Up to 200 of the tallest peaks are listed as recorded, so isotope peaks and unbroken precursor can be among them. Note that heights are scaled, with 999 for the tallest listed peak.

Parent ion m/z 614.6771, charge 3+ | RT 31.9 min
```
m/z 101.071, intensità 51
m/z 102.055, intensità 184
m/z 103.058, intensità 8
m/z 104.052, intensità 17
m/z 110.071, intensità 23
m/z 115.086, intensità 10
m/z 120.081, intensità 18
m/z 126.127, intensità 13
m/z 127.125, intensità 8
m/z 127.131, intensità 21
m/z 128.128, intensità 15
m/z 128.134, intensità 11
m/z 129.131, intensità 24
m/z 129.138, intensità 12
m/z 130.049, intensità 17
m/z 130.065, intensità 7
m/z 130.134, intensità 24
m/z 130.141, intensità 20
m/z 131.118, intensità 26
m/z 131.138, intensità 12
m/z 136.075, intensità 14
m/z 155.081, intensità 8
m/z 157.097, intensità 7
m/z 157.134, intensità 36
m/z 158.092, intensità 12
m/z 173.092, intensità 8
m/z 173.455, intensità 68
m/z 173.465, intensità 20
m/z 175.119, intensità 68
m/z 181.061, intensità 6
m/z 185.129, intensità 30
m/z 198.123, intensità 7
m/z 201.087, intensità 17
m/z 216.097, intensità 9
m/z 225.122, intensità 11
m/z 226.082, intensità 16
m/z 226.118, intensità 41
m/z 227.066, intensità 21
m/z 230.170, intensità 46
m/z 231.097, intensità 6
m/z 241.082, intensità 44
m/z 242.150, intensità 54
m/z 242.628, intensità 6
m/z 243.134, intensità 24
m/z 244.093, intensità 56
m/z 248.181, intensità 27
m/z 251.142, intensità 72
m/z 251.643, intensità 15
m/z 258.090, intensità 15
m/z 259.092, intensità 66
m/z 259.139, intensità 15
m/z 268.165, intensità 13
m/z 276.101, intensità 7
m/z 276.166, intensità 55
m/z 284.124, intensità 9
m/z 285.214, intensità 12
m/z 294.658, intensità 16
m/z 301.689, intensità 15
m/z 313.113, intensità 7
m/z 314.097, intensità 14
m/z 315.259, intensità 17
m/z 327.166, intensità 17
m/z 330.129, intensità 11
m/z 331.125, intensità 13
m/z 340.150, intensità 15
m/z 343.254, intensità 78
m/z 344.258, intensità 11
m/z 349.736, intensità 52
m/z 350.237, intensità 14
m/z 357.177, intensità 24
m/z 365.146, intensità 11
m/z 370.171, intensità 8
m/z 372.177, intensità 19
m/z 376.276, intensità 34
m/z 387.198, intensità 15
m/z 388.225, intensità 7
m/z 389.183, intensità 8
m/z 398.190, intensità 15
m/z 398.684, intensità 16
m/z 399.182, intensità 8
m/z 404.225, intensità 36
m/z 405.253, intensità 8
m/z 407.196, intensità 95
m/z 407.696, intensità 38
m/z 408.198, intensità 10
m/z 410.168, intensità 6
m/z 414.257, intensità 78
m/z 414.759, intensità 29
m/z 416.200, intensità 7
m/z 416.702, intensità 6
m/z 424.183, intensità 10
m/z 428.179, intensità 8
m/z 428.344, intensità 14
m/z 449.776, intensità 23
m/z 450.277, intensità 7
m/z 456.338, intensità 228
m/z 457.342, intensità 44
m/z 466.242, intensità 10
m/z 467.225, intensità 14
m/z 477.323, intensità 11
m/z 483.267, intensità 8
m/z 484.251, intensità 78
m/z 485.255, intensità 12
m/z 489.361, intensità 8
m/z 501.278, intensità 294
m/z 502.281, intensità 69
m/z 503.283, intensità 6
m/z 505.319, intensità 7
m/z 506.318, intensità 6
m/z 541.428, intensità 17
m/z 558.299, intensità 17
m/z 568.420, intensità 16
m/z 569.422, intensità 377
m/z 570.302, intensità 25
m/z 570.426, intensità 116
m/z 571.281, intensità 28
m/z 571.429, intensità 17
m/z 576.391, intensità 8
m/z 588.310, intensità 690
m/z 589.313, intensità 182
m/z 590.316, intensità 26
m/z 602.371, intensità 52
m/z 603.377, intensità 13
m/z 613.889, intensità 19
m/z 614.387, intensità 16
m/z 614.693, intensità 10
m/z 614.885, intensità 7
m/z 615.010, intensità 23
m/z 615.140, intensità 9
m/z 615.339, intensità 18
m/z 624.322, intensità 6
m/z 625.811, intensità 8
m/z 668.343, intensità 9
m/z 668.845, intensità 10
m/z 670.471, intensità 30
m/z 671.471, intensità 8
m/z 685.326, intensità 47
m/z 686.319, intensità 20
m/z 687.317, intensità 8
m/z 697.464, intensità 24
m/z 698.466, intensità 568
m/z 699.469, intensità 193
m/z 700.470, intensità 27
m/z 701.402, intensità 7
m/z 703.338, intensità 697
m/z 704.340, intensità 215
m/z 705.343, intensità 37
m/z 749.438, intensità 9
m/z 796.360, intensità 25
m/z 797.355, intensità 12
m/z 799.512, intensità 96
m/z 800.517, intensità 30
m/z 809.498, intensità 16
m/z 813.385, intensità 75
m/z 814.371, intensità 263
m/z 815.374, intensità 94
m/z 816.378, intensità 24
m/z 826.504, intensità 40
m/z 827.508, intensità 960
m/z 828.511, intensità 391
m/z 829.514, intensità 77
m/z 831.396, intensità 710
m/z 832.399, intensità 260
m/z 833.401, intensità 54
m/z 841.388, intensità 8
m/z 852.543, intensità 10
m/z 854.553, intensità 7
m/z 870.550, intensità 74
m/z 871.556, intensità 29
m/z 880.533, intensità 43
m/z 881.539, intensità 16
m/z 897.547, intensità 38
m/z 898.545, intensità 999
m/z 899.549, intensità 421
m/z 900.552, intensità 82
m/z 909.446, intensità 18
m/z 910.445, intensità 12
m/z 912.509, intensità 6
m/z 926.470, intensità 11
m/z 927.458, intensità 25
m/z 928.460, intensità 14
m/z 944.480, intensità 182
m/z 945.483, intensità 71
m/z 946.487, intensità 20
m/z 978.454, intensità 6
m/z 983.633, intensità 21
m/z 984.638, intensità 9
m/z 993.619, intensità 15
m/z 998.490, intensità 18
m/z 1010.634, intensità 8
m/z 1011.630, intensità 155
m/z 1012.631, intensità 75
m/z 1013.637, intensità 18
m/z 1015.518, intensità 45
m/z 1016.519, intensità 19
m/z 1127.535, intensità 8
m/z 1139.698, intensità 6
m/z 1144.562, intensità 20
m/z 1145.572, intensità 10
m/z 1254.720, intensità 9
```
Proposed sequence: [TMT6plex]-LLLEEALQDSPQTR
Confidence: confident
Calculated monoisotopic mass: 1841.0097 Da
Source protein: DCC-interacting protein 13-beta (APPL2, Q8NEU8)
Residues: 7-20
Species: Homo sapiens
Neutral mass: 1841.009 Da
Residues whose order the peaks leave open: none
Identified fragments: 101.071 is imm(Q); 102.055 is imm(E); 103.058 is imm(E) isotope; 126.127 is reporter ion; 127.125 is reporter ion; 127.131 is reporter ion; 128.128 is reporter ion; 128.134 is reporter ion; 129.131 is reporter ion; 129.138 is reporter ion; 130.134 is reporter ion; 130.141 is reporter ion; 131.138 is reporter ion; 157.134 is internal AL-CO; 158.092 is y1-NH3; 173.092 is internal EA-CO; 175.119 is y1; 185.129 is internal AL; 198.123 is internal PQ-CO; 201.087 is internal EA; 216.097 is internal QD-CO; 225.122 is internal LE-H2O; 226.118 is internal PQ; 230.170 is intact tag; 231.097 is internal EE-CO; 241.082 is internal EE-H2O; 242.150 is internal LQ; 242.628 is y4-NH3^2; 243.134 is internal LE; 244.093 is internal QD; 251.142 is y4^2; 251.643 is y4^2 isotope; 259.092 is internal EE; 259.139 is y2-NH3; 276.166 is y2; 294.658 is y5^2; 313.113 is internal QDS-H2O; 315.259 is a1; 327.166 is internal PQT; 330.129 is internal EEA; 331.125 is internal QDS; 343.254 is b1; 344.258 is b1 isotope; 357.177 is internal LQD; 372.177 is internal LEE; 387.198 is y3-NH3; 404.225 is y3; 407.196 is y7-H2O^2; 407.696 is y7-H2O^2 isotope; 408.198 is y7-H2O^2 2nd isotope; 416.200 is y7^2; 416.702 is y7^2 isotope; 428.179 is internal QDSP; 428.344 is a2; 456.338 is b2; 457.342 is b2 isotope; 483.267 is y4-H2O; 484.251 is y4-NH3; 485.255 is y4-NH3 isotope; 501.278 is y4; 502.281 is y4 isotope; 503.283 is y4 2nd isotope; 541.428 is a3; 569.422 is b3; 570.302 is y5-H2O; 570.426 is b3 isotope; 571.281 is y5-NH3; 571.429 is b3 2nd isotope; 588.310 is y5; 589.313 is y5 isotope; 590.316 is y5 2nd isotope; 670.471 is a4; 671.471 is a4 isotope; 685.326 is y6-H2O; 698.466 is b4; 699.469 is b4 isotope; 700.470 is b4 2nd isotope; 703.338 is y6; 704.340 is y6 isotope; 705.343 is y6 2nd isotope; 799.512 is a5; 800.517 is a5 isotope; 809.498 is b5-H2O; 813.385 is y7-H2O; 814.371 is y7-NH3; 815.374 is y7-NH3 isotope; 816.378 is y7-NH3 2nd isotope; 827.508 is b5; 828.511 is b5 isotope; 829.514 is b5 2nd isotope; 831.396 is y7; 832.399 is y7 isotope; 833.401 is y7 2nd isotope; 870.550 is a6; 871.556 is a6 isotope; 880.533 is b6-H2O; 881.539 is b6-H2O isotope; 898.545 is b6; 899.549 is b6 isotope; 900.552 is b6 2nd isotope; 926.470 is y8-H2O; 927.458 is y8-NH3; 928.460 is y8-NH3 isotope; 944.480 is y8; 945.483 is y8 isotope; 946.487 is y8 2nd isotope; 983.633 is a7; 984.638 is a7 isotope; 993.619 is b7-H2O; 998.490 is y9-NH3; 1011.630 is b7; 1012.631 is b7 isotope; 1013.637 is b7 2nd isotope; 1015.518 is y9; 1016.519 is y9 isotope; 1127.535 is y10-NH3; 1139.698 is b8; 1144.562 is y10; 1145.572 is y10 isotope; 1254.720 is b9

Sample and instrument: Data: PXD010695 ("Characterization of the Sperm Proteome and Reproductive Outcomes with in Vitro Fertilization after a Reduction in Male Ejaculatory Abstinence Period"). The sample material stems from Homo sapiens. Sample conditions: material: sperm from semen; clinical group: normal. The digesting enzyme was trypsin. These are HCD spectra acquired on Orbitrap Fusion.